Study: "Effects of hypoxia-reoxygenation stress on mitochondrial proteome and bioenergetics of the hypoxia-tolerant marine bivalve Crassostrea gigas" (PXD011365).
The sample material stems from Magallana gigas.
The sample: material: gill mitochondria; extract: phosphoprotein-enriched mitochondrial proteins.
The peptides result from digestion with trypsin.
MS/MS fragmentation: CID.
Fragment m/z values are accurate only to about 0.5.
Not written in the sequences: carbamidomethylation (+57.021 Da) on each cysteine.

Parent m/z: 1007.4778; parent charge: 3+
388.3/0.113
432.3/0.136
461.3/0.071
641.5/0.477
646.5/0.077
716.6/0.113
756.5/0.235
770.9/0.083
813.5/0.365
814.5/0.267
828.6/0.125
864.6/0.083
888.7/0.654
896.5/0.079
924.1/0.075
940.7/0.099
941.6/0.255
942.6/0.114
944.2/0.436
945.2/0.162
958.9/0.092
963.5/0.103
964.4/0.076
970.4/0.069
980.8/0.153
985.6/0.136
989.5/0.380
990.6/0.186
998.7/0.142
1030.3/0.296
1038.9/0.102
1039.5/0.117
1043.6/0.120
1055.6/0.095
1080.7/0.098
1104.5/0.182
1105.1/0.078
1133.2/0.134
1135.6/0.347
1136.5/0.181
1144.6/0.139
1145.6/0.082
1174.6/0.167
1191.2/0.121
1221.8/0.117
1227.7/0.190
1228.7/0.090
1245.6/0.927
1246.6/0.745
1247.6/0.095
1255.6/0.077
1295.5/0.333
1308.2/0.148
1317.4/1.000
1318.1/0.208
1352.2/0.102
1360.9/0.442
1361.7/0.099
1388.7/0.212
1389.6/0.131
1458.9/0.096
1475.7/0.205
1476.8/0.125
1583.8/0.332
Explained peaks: 388.3 (y_4), 641.5 (y_7 +PGV), 756.5 (y_8 +D), 813.5 (y_9 +G), 1144.6 (y_12 +TVM), 888.7 (y_18²⁺), 924.1 (y_19²⁺ +A), 1174.6 (b_11), 1245.6 (b_12 +A), 1038.9 (b_20²⁺), 1104.5 (b_21²⁺ +M), 1133.2 (b_22²⁺ +G), 1317.4 (b_26²⁺), 1360.9 (b_27²⁺ +S), 896.5 (b_9-H2O), 1227.7 (b_12-H2O), 1583.8 (b_16-H2O), 1308.2 (b_26-H2O²⁺), 989.5 (y_20²⁺ or b_19²⁺), 1043.6 (y_11 or b_10), 1145.6 (y_12 iso1), 1228.7 (b_12-H2O iso1), 1246.6 (b_12 iso1)
Candidate peptides:
1. LPEATSSLDEMAPGTTFQTVMGDPGVSPGK, probability 90%
Modified residues: none
Molecular formula: C129H206N32O47S2
Observed mass: 3019.412 Da